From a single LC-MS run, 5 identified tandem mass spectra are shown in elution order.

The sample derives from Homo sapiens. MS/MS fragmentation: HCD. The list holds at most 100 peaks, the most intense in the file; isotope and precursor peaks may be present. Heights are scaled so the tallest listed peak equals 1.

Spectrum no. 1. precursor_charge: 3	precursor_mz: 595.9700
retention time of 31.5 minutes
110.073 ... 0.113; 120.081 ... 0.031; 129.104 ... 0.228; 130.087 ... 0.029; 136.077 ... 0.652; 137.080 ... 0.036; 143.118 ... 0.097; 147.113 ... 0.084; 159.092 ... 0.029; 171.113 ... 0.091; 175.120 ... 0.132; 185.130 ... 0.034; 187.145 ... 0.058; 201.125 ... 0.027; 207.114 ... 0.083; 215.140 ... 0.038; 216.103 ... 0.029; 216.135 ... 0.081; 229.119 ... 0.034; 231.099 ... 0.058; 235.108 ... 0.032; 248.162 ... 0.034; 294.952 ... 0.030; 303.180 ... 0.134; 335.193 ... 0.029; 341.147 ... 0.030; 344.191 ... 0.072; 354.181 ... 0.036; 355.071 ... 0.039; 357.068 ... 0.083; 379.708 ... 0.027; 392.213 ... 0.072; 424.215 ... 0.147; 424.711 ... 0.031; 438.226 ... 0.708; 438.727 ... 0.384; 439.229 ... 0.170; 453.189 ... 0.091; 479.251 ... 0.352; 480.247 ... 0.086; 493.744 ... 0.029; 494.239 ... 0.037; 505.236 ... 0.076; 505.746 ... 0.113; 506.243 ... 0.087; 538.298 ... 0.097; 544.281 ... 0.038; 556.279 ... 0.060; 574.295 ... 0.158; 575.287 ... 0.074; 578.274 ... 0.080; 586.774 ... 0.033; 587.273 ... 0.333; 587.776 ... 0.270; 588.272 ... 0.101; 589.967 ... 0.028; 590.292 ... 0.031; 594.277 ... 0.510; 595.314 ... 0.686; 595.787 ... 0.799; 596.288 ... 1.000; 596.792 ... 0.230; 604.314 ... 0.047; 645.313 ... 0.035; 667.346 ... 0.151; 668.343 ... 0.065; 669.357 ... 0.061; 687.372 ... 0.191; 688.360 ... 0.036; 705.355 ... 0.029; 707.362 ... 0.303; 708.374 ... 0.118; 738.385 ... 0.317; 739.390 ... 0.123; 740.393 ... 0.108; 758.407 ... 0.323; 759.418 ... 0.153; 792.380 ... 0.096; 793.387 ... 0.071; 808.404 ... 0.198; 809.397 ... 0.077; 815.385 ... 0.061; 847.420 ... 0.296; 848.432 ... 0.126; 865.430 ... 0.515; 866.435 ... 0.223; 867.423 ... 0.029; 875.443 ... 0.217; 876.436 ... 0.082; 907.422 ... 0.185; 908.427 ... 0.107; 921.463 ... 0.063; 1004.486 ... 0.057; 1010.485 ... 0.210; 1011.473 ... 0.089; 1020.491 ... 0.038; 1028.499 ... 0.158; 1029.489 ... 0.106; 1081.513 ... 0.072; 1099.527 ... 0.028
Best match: SKQTEIAYGTLDSGSTK - 99%
Intensity explained: 42% | Species: Homo sapiens
Ions assigned: 136.077 = imm. Y | 865.430 = y9 | 594.277 = y6 | 479.251 = y5 | 758.407 = b7 | 707.362 = y7 | 847.420 = y9-18 | 129.104 = y1-18 | 866.435 = y9 13C | 1010.485 = y10-18 | 808.404 = y8 | 687.372 = b6 | 1028.499 = y10 | 574.295 = b5 | 424.215 = y9-18^2 | 505.746 = y10-18^2 | 1011.473 = y10-17 | 506.243 = y10-18^2 13C | 147.113 = y1 | 207.114 = internal AY-28 | 216.135 = b2 | 344.191 = b3 | 1081.513 = y11-18 | 392.213 = y4 | 921.463 = b8 | 669.357 = b6-18 | 556.279 = b5-18 | 187.145 = internal TL-28 | 231.099 = internal TE | 215.140 = internal TL | 137.080 = imm. Y 13C | 354.181 = y7^2 | 645.313 = b12-18^2 | 248.162 = y2 | 229.119 = internal LD | 185.130 = internal IA | 235.108 = internal AY | 590.292 = parent-17^3 | 424.711 = y9-17^2 | 130.087 = y1-17 | 159.092 = y3-18^2 | 335.193 = y3 | 589.967 = parent-18^3 | 1099.527 = y11 | 379.708 = b7^2 | 201.125 = internal LD-28

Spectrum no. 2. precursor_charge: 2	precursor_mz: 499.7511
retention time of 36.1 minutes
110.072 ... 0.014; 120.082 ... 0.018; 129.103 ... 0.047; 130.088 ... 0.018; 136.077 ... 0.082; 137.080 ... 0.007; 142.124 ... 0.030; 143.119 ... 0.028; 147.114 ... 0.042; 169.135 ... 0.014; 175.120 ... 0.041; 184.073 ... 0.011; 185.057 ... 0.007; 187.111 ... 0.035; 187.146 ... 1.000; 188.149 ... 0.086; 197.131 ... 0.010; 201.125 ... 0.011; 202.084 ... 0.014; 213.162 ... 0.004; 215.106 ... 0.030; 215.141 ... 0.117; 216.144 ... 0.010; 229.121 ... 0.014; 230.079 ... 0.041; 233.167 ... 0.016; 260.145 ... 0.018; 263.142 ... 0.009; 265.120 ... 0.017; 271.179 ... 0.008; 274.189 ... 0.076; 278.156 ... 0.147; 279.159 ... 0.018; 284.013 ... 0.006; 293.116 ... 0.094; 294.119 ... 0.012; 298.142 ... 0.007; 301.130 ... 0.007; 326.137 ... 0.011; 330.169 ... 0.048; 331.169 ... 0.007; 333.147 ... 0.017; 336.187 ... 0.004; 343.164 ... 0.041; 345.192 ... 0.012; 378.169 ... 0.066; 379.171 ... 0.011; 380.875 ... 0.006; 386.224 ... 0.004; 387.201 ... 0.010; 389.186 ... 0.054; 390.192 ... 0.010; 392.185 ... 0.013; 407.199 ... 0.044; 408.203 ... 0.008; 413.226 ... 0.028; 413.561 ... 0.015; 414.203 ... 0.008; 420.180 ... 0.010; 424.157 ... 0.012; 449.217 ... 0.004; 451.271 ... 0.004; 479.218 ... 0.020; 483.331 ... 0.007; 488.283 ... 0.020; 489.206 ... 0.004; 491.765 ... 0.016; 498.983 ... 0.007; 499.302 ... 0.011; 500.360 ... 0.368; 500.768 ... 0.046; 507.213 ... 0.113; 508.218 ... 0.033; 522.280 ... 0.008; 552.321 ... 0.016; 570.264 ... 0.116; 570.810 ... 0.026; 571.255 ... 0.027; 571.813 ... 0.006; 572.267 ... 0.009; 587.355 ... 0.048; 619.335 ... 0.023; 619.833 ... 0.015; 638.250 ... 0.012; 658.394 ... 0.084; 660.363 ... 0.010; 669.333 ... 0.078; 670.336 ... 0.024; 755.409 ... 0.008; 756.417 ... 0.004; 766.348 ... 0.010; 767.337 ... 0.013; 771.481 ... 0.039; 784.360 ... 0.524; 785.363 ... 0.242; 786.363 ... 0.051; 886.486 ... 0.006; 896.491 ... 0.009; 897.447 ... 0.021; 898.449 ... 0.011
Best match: TIDVYEMK - 99%
Intensity explained: 71% | Species: Homo sapiens
Ions assigned: 187.146 = a2 | 784.360 = y6 | 785.363 = y6 13C | 278.156 = y2 | 215.141 = b2 | 570.264 = y4 | 507.213 = internal DVYE | 293.116 = internal YE | 188.149 = a2 13C | 136.077 = imm. Y | 669.333 = y5 | 378.169 = internal DVY | 389.186 = y3-18 | 786.363 = y6 13C2 | 330.169 = b3 | 129.103 = y1-18 | 407.199 = y3 | 147.114 = y1 | 187.111 = internal DV-28 | 508.218 = internal DVYE 13C | 215.106 = internal DV | 670.336 = y5 13C | 897.447 = y7 | 279.159 = y2 13C | 130.088 = y1-17 | 260.145 = y2-18 | 265.120 = internal YE-28 | 229.121 = internal ID | 392.185 = internal VYE | 767.337 = y6-17 | 294.119 = internal YE 13C | 424.157 = internal YEM | 379.171 = internal DVY 13C | 898.449 = y7 13C | 201.125 = internal ID-28 | 197.131 = b2-18 | 216.144 = b2 13C | 390.192 = y3-18 13C | 766.348 = y6-18 | 263.142 = internal VY | 408.203 = y3 13C | 331.169 = b3 13C | 137.080 = imm. Y 13C

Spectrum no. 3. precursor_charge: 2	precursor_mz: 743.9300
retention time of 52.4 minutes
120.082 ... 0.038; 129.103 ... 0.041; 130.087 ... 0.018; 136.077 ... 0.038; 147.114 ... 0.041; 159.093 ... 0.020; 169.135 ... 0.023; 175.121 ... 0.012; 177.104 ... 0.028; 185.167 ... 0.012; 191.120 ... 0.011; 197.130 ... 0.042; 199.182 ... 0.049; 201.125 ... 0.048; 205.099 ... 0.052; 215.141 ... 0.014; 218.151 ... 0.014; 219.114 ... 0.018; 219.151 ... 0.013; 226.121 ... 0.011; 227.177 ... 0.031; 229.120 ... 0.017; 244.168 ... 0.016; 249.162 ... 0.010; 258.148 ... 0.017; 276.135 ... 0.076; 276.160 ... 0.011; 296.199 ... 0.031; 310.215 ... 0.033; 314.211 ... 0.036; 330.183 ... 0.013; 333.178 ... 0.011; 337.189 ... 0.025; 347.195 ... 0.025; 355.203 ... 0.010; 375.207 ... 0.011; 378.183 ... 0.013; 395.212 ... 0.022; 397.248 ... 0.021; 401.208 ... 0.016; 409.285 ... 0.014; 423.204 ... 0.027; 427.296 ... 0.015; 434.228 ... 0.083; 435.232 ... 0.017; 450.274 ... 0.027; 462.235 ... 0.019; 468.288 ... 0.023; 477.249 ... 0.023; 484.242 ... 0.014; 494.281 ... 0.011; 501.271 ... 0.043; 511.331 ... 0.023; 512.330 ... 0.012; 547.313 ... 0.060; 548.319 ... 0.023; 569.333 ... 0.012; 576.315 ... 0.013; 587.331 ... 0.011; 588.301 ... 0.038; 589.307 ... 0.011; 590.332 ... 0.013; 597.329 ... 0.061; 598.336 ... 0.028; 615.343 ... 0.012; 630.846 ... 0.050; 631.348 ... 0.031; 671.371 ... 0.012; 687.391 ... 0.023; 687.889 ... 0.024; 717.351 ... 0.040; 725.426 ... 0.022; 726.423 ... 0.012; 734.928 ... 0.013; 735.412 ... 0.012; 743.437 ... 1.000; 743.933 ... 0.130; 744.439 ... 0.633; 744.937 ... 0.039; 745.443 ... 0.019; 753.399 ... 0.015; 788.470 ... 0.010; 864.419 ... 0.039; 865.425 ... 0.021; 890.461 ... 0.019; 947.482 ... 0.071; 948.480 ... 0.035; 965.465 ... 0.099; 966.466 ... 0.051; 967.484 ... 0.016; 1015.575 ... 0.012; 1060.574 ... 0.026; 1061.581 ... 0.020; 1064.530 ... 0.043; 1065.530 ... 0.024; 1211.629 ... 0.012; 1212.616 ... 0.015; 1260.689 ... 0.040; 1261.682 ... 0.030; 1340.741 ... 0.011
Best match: ILSLLGHYKWEK - 99%
Intensity explained: 22% | Species: Homo sapiens
Ions assigned: 743.933 = parent^2 | 947.482 = y7 | 630.846 = y10^2 | 199.182 = a2 | 147.114 = y1 | 129.103 = y1-18 | 1260.689 = y10 | 136.077 = imm. Y | 314.211 = b3 | 948.480 = y7 13C | 296.199 = b3-18 | 631.348 = y10^2 13C | 227.177 = b2 | 1261.682 = y10 13C | 1060.574 = y8 | 687.889 = y11^2 13C | 687.391 = y11^2 | 159.093 = imm. W | 1061.581 = y8 13C | 890.461 = y6 | 462.235 = y3 | 130.087 = y1-17 | 258.148 = y2-18 | 427.296 = b4 | 753.399 = y5 | 409.285 = b4-18 | 734.928 = parent-18^2 | 590.332 = y4 | 735.412 = parent-17^2 | 587.331 = y9^2 | 276.160 = y2 | 1340.741 = b11

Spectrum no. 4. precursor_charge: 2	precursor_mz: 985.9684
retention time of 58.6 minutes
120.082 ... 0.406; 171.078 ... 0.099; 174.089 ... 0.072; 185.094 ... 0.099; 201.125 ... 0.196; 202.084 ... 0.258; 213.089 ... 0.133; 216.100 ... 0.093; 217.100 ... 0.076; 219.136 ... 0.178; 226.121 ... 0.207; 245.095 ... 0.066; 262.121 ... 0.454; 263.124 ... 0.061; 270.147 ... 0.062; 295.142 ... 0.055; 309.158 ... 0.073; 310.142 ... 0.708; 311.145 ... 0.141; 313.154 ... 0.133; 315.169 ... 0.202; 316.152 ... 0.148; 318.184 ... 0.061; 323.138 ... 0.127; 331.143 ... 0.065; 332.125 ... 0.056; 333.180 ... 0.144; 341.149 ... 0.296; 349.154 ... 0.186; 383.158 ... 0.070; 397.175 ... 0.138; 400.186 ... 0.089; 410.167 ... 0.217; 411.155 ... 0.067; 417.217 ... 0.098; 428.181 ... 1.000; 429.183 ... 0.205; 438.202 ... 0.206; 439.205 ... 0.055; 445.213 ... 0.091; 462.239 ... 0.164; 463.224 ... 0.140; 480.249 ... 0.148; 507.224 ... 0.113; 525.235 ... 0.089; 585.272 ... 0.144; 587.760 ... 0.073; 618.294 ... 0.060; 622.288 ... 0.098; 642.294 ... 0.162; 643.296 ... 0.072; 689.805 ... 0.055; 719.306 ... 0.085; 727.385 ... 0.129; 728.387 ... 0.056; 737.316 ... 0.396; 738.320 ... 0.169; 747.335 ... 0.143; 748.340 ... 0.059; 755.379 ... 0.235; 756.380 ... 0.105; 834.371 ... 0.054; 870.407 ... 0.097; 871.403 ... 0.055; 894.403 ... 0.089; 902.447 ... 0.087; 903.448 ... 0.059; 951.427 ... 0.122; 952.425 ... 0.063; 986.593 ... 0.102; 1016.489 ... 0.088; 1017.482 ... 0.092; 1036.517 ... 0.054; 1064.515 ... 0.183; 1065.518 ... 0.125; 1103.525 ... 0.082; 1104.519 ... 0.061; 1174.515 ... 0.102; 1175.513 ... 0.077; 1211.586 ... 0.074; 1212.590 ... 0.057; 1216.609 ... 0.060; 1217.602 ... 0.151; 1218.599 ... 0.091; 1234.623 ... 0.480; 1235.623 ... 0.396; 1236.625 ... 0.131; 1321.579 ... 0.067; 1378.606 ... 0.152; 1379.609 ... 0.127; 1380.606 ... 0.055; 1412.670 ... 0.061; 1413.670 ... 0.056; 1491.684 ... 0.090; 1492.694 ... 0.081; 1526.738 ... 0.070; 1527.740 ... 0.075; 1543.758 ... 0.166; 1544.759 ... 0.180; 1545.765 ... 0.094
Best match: DPQSPPDPPNEFGIFNSL - 99%
Intensity explained: 78% | Species: Homo sapiens
Ions assigned: 428.181 = b4 | 310.142 = internal PPD | 1234.623 = y11 | 262.121 = internal FN | 120.082 = imm. F | 737.316 = b7 | 1235.623 = y11 13C | 341.149 = b3 | 202.084 = internal NS | 410.167 = b4-18 | 226.121 = internal PQ | 438.202 = internal PPNE | 429.183 = b4 13C | 315.169 = y3-18 | 201.125 = y2-18 | 349.154 = internal FNS | 1544.759 = y14 13C | 219.136 = y2 | 738.320 = b7 13C | 1543.758 = y14 | 462.239 = y4-18 | 642.294 = internal PPNEFG | 1378.606 = b13 | 1217.602 = y11-17 | 480.249 = y4 | 316.152 = y3-17 | 333.180 = y3 | 585.272 = internal PPNEF | 311.145 = internal PPD 13C | 463.224 = y4-17 | 397.175 = internal SPPD | 213.089 = b2 | 313.154 = a3 | 1236.625 = y11 13C2 | 1379.609 = b13 13C | 323.138 = b3-18 | 507.224 = b5-18 | 1174.515 = b11 | 185.094 = a2 | 622.288 = b6 | 1545.765 = y14 13C2 | 216.100 = internal QS | 1218.599 = y11-17 13C | 1491.684 = b14 | 525.235 = b5 | 400.186 = a4 | 719.306 = b7-18 | 1492.694 = b14 13C | 1175.513 = b11 13C | 1527.740 = y14-17 13C | 309.158 = internal PPN | 643.296 = internal PPNEFG 13C | 174.089 = internal NS-28 | 1526.738 = y14-17 | 411.155 = b4-17 | 1321.579 = b12 | 331.143 = internal FNS-18 | 263.124 = internal FN 13C | 318.184 = internal FGI | 1216.609 = y11-18 | 618.294 = internal PPDPPN | 439.205 = internal PPNE 13C | 1380.606 = b13 13C2 | 834.371 = b8

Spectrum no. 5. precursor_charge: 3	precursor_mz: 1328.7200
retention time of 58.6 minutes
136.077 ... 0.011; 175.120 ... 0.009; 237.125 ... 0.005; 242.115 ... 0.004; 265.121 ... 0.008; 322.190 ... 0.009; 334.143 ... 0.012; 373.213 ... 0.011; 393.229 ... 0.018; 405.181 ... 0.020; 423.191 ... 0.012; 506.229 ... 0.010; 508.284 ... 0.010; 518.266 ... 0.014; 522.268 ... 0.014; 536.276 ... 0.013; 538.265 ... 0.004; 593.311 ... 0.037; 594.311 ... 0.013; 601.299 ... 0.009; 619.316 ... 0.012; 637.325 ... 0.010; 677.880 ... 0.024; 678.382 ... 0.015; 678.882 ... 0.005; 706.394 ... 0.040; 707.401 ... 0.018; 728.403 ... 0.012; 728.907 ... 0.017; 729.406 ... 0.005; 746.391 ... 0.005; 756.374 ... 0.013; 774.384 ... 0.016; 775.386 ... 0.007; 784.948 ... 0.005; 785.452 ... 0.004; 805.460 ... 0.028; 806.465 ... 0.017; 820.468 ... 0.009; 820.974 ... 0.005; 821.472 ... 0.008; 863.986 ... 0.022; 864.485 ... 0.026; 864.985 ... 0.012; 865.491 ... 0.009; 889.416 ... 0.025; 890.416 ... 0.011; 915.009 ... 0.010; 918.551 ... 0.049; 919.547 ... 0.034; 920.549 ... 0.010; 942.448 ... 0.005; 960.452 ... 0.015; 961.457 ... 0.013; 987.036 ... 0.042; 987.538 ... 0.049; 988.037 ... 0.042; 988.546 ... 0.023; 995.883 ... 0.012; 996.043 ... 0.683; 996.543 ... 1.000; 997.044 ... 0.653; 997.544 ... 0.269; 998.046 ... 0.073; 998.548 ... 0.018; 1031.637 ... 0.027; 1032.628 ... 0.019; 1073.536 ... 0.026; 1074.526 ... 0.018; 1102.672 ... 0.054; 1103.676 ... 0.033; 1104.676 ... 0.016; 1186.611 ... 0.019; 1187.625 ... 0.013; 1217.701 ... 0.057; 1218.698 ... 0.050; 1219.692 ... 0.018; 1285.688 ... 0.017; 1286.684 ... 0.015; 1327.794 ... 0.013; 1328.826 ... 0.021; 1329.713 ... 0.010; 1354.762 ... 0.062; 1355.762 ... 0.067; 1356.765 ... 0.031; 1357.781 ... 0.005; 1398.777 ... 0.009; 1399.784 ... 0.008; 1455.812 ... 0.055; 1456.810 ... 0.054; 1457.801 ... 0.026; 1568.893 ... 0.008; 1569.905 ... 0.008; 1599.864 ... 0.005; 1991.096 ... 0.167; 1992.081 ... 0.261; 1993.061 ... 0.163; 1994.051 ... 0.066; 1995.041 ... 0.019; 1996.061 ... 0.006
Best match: VRLDEREFPEAKNAPLKYTSALTHDAILVIAEAFR - 90%
Intensity explained: 79% | Species: Homo sapiens
Ions assigned: 996.543 = y18^2 13C | 996.043 = y18^2 | 997.044 = y18^2 13C2 | 997.544 = y18^2 13C3 | 1991.096 = y18 | 1355.762 = y12 13C | 1354.762 = y12 | 1217.701 = y11 | 1455.812 = y13 | 1102.672 = y10 | 1456.810 = y13 13C | 1218.698 = y11 13C | 918.551 = y8 | 987.538 = y18-18^2 13C | 987.036 = y18-18^2 | 988.037 = y18-18^2 13C2 | 706.394 = y6 | 593.311 = y5 | 919.547 = y8 13C | 1103.676 = y10 13C | 1356.765 = y12 13C2 | 805.460 = y7 | 1031.637 = y9 | 864.485 = y16^2 13C | 1457.801 = y13 13C2 | 677.880 = y12^2 | 988.546 = y18-18^2 13C3 | 863.986 = y16^2 | 393.229 = y3 | 1219.692 = y11 13C2 | 707.401 = y6 13C | 728.907 = y13^2 13C | 806.465 = y7 13C | 1104.676 = y10 13C2 | 678.382 = y12^2 13C | 522.268 = y4 | 594.311 = y5 13C | 864.985 = y16^2 13C2 | 423.191 = internal YTSA | 728.403 = y13^2 | 373.213 = internal TSAL | 136.077 = imm. Y | 920.549 = y8 13C2 | 322.190 = y2 | 175.120 = y1 | 865.491 = y16^2 13C3 | 820.468 = y15^2 | 1568.893 = y14 | 265.121 = internal YT | 821.472 = y15^2 13C2 | 1569.905 = y14 13C | 784.948 = y14^2 | 237.125 = internal YT-28 | 820.974 = y15^2 13C | 729.406 = y13^2 13C2 | 678.882 = y12^2 13C2 | 1599.864 = y29-17^2 | 785.452 = y14^2 13C